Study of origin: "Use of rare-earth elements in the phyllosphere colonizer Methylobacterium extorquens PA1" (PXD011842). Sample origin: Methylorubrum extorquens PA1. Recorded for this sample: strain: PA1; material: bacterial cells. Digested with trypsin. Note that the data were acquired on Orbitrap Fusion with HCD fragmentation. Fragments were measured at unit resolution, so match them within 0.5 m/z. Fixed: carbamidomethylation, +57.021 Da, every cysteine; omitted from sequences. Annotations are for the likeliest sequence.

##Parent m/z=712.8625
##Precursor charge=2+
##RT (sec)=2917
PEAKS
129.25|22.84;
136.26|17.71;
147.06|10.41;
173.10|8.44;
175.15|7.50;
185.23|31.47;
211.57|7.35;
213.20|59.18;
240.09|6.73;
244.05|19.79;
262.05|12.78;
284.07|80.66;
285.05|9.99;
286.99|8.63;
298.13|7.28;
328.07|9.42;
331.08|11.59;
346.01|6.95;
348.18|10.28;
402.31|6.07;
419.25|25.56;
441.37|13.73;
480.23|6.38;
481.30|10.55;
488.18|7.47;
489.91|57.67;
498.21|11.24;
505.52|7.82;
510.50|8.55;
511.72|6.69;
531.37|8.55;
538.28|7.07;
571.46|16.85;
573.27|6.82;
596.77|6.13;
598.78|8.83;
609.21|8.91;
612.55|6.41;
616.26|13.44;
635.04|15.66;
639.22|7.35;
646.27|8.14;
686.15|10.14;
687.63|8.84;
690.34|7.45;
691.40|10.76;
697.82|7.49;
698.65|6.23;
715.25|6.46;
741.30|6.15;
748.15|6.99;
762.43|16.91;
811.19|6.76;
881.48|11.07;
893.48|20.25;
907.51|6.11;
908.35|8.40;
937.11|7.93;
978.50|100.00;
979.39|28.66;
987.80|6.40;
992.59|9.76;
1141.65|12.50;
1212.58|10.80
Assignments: y1 +R 175.15, y2 +S 262.05, y4 +FE 538.28, y5 +T 639.22, y7 +NQ 881.48, y7^2 441.37, y8 +P 978.50, y8^2 489.91, y9 +Y 1141.65, y9^2 571.46, y10 +A 1212.58, b2 +VL 213.20, b3 +A 284.07, a2 185.23, a4 419.25, y8 iso1 979.39
Interpretation: VLAYPNQTFESR
Confidence: almost certain
Not ruled out: none in contention
PTMs: none | Elemental formula: C64H97N17O20 | Theoretical neutral mass: 1423.7096 Da | Error: +0.6 ppm | Explained intensity: 51% | Neutral mass: 1423.710 Da